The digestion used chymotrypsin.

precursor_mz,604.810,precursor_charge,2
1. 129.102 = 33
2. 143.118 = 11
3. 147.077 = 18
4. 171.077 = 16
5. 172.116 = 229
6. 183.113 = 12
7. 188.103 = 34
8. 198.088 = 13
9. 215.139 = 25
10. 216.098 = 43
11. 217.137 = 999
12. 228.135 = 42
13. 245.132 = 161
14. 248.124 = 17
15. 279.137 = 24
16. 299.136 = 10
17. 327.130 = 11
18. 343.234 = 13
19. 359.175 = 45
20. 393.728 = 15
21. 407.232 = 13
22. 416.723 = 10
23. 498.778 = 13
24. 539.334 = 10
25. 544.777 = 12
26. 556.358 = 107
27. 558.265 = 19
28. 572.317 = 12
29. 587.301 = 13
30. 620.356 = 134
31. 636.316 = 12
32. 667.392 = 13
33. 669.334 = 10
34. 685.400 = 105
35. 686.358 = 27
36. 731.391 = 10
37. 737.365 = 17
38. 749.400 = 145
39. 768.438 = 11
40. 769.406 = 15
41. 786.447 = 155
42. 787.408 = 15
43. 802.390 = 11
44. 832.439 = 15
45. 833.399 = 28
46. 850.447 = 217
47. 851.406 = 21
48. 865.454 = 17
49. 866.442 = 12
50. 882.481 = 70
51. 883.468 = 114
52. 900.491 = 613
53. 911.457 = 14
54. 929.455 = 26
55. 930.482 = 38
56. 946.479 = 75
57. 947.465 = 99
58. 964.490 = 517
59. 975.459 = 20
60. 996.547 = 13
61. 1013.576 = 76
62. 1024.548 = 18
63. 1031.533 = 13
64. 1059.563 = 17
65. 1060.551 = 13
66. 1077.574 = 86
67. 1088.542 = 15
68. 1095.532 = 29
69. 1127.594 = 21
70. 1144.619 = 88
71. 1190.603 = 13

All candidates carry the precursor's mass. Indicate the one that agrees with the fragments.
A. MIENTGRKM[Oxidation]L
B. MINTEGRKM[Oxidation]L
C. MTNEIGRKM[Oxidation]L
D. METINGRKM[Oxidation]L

Candidate B, MINTEGRKM[Oxidation]L.

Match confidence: 99%
Peaks accounted for: 188.103: internal NT-CO | 198.088: internal NT-H2O | 215.139: y2-CH4SO | 216.098: internal NT | 217.137: a2 | 228.135: internal IN | 245.132: b2 | 279.137: y2 | 343.234: y3-CH4SO | 359.175: b3 | 407.232: y3 | 416.723: y7-H2O(2+) | 556.358: y5-CH4SO | 620.356: y5 | 685.400: y6-CH4SO | 731.391: y6-H2O | 749.400: y6 | 786.447: y7-CH4SO | 802.390: b7 | 832.439: y7-H2O | 850.447: y7 | 900.491: y8-CH4SO | 930.482: b8 | 946.479: y8-H2O | 947.465: y8-NH3 | 964.490: y8 | 1013.576: y9-CH4SO | 1059.563: y9-H2O | 1060.551: y9-NH3 | 1077.574: y9